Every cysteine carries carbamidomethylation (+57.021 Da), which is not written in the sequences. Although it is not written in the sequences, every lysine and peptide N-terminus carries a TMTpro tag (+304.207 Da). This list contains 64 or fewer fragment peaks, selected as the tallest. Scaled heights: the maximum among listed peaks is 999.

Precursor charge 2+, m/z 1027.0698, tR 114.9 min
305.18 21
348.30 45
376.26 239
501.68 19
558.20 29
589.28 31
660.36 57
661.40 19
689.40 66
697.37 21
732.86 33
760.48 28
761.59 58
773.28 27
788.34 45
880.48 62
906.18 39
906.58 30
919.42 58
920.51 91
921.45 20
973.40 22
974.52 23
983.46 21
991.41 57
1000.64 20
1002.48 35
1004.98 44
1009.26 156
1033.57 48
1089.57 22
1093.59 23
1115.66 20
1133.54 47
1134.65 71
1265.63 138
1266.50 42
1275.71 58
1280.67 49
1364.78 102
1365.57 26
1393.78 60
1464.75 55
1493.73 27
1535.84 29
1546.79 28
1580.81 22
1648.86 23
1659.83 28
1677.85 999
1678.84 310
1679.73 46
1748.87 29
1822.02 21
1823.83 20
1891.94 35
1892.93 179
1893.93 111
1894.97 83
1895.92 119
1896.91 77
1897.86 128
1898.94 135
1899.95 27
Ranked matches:
#1 APSEVMTLFLAALTER: 99%
Calculated monoisotopic mass: 2052.1250 Da
Mass error: +0.0 ppm
Share of listed intensity explained: 60%
Bond coverage: 13 of 15
From protein: Protein tyrosine/serine phosphatase (KY5_5387c, A0A291QG34)
Residues: 223-238
Organism: Streptomyces formicae
Neutral mass: 2052.125 Da
Annotated peaks:
348.30	a1
376.26	b1
589.28	y5
660.36	y6
689.40	b4
760.48	a5
788.34	b5
919.42	b6
920.51	y8
921.45	y8 isotope
1002.48	b7-H2O
1033.57	y9
1115.66	b8-H2O
1133.54	b8
1134.65	y10
1265.63	y11
1266.50	y11 isotope
1280.67	b9
1364.78	y12
1393.78	b10
1464.75	b11
1493.73	y13
1535.84	b12
1580.81	y14
1648.86	b13
1659.83	y15-H2O
1677.85	y15
1678.84	y15 isotope

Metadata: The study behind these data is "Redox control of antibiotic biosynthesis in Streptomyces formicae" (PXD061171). Sample source (organism): Streptomyces formicae. Recorded for this sample: material: whole-cell biomass; medium: SFM agar; time: 5 days growth. The protease here was trypsin. The mass spectrometer used was Orbitrap Eclipse, with CID as the fragmentation method. MS2 resolution: low (0.5 m/z tolerance).